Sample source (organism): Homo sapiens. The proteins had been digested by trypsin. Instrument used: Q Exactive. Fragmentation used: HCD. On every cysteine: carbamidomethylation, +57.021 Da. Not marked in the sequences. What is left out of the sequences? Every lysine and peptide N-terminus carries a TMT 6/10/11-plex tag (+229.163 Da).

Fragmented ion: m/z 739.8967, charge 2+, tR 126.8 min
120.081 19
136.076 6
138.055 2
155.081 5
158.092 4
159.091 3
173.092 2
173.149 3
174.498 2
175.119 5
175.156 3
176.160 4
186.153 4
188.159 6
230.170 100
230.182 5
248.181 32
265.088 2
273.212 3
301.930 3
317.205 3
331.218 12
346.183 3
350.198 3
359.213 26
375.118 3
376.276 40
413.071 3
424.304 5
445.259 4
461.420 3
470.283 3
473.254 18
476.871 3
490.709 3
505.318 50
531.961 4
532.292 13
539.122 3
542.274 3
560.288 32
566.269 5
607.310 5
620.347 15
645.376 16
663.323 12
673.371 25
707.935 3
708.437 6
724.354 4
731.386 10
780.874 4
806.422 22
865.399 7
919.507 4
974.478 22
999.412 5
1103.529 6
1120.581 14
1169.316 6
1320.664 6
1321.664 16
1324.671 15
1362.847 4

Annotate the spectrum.
376.276 [y1 +K] | 505.318 [y2 +E] | 620.347 [y3 +D] | 806.422 [y4 +W] | 919.507 [y5 +I] | 1120.581 [y7 +NS] | 359.213 [b1 +E] | 473.254 [b2 +N] | 560.288 [b3 +S] | 673.371 [b4 +I] | 974.478 [b6 +WD] | 1103.529 [b7 +E] | 542.274 [b3-H2O] | 331.218 [a1] | 445.259 [a2] | 532.292 [a3] | 645.376 [a4] | 731.386 [parent-NH3²⁺] | 159.091 [immonium W] | 230.170 [intact tag]

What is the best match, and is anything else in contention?
ENSIWDEK 0.99

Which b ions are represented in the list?
b1, b2, b3, b4, b6 and b7.

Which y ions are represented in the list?
y1, y2, y3, y4, y5 and y7.